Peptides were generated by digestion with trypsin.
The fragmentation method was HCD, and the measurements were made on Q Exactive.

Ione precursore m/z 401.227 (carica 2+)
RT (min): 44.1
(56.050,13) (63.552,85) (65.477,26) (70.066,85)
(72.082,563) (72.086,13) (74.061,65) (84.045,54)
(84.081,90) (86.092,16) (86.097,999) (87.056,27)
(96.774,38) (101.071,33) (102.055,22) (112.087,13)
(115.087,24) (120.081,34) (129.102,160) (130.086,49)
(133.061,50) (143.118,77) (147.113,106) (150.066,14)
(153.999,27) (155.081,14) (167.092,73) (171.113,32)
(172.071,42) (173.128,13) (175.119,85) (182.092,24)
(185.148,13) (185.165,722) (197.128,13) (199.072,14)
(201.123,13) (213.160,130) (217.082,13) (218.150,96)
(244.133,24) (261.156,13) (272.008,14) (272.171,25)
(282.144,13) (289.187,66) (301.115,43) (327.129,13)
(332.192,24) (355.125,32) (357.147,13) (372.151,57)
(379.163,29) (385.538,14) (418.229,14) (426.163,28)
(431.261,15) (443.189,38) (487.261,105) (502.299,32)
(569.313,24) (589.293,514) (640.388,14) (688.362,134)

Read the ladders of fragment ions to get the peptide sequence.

Precursor (2+) at m/z 401.227: neutral mass 800.439 Da.

y ions, from the C-terminus, starting at water plus a proton (19.018):
y1 147.113: +128.095 = K
y2 218.150: +71.037 = A
y3 289.187: +71.037 = A
y4 418.229: +129.042 = E
y6 589.293: +171.064 = a mass that would fit G + N
y7 688.362: +99.069 = V
How far from the last y ion to MH+? 113.08 = L/I

Reading, N- to C-terminus: LV{171.064}EAAK (unresolved stretches are given as masses). Each L may be isoleucine.

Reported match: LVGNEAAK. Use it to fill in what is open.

171.064: GN, 171.064 by calculation
Total: 800.439 Da calculated, 800.439 Da from the precursor.

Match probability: 0.99
Assigned peaks: 72.082 (immonium V) | 84.045 (immonium E-H2O) | 84.081 (immonium K-NH3) | 86.097 (immonium L/I) | 87.056 (immonium N) | 102.055 (immonium E) | 129.102 (y1-H2O) | 130.086 (y1-NH3) | 147.113 (y1) | 172.071 (GN internal) | 185.165 (a2) | 201.123 (y2-NH3) | 213.160 (b2) | 218.150 (y2) | 289.187 (y3) | 301.115 (GNE internal) | 372.151 (GNEA internal) | 418.229 (y4) | 589.293 (y6) | 688.362 (y7)